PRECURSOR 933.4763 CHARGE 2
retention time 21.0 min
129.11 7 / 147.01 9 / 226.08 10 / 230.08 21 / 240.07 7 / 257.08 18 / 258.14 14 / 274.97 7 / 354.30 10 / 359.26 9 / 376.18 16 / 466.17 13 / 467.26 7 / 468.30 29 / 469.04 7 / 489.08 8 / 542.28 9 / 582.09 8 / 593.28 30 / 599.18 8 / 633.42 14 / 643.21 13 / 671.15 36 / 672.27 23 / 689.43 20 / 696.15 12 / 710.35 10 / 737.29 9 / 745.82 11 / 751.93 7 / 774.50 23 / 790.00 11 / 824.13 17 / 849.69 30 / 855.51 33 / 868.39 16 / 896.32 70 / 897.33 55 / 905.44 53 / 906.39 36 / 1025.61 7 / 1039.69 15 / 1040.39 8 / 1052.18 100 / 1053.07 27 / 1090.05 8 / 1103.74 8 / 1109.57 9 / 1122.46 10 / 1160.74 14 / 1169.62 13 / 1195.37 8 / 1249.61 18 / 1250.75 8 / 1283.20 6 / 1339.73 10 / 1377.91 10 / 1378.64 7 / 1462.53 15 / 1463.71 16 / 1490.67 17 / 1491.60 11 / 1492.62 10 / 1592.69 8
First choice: LASRGGEPQPQQQITQQ (confident, 99%)
Modifications: none; Chemical formula: C77H128N26O28; Monoisotopic mass: 1864.9391 Da; Error: -0.6 ppm; Cleavages seen: 8 of 16; Measured neutral mass: 1864.938 Da; Stretches of unproven order: L1-G6, P8-Q9, P10-Q12
Annotated peaks:
129.11 7 <y1-H2O> / 147.01 9 <y1> / 226.08 10 <?> / 230.08 21 <?> / 240.07 7 <?> / 257.08 18 <y2-H2O> / 258.14 14 <?> / 274.97 7 <y2> / 354.30 10 <?> / 359.26 9 <?> / 376.18 16 <y3> / 466.17 13 <?> / 467.26 7 <?> / 468.30 29 <b5-NH3> / 469.04 7 <?> / 489.08 8 <y4> / 542.28 9 <b6> / 582.09 8 <?> / 593.28 30 <?> / 599.18 8 <y5-H2O> / 633.42 14 <?> / 643.21 13 <a7> / 671.15 36 <b7> / 672.27 23 <?> / 689.43 20 <b13^2+> / 696.15 12 <?> / 710.35 10 <?> / 737.29 9 <?> / 745.82 11 <b14^2+> / 751.93 7 <?> / 774.50 23 <?> / 790.00 11 <?> / 824.13 17 <?> / 849.69 30 <?> / 855.51 33 <?> / 868.39 16 <?> / 896.32 70 <b9> / 897.33 55 <?> / 905.44 53 <?> / 906.39 36 <?> / 1025.61 7 <?> / 1039.69 15 <?> / 1040.39 8 <?> / 1052.18 100 <?> / 1053.07 27 <?> / 1090.05 8 <?> / 1103.74 8 <?> / 1109.57 9 <?> / 1122.46 10 <?> / 1160.74 14 <?> / 1169.62 13 <?> / 1195.37 8 <y10> / 1249.61 18 <b12> / 1250.75 8 <b12 iso1> / 1283.20 6 <?> / 1339.73 10 <?> / 1377.91 10 <?> / 1378.64 7 <?> / 1462.53 15 <?> / 1463.71 16 <?> / 1490.67 17 <b14> / 1491.60 11 <b14 iso1> / 1492.62 10 <?> / 1592.69 8 <?>

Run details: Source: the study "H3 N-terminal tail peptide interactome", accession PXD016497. Taxon: Xenopus laevis. Sample details: material: egg extract; extract: biotinylated H3.3 N-terminal tail peptide pull-down, streptavidin beads. enzyme=trypsin. The fragmentation method was HCD, and the measurements were made on Orbitrap Fusion. Fragment tolerance: 0.5 m/z.